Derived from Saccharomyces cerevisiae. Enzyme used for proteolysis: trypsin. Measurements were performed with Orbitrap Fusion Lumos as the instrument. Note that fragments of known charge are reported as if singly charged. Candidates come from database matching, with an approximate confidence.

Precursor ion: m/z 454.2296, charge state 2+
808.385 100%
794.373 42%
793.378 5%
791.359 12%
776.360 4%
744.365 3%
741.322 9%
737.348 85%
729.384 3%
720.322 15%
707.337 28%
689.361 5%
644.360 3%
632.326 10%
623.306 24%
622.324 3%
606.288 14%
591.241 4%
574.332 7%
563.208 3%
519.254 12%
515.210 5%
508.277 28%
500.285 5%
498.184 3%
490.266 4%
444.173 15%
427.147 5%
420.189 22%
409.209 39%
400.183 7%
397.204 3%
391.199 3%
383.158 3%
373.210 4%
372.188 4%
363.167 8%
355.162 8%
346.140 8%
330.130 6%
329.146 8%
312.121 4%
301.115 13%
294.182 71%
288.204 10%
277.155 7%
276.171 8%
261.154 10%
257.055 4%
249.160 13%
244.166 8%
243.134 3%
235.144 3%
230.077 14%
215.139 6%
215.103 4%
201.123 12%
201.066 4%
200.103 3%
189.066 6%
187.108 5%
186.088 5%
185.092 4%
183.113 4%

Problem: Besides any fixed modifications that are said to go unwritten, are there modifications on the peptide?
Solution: No, nothing to report.

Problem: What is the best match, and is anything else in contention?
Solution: VANDVDFK, probability 99%

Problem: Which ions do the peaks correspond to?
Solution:
186.088 → internal AN
187.108 → internal DV-CO
215.103 → internal DV
230.077 → internal ND
276.171 → y2-H2O
277.155 → y2-NH3
294.182 → y2
301.115 → internal AND
329.146 → internal NDV
330.130 → internal DVD
372.188 → a4
383.158 → b4-NH3
391.199 → y3-H2O
400.183 → b4
409.209 → y3
444.173 → internal NDVD
490.266 → y4-H2O
508.277 → y4
623.306 → y5
720.322 → y6-NH3
737.348 → y6
791.359 → y7-NH3
808.385 → y7

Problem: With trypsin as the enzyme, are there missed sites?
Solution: No.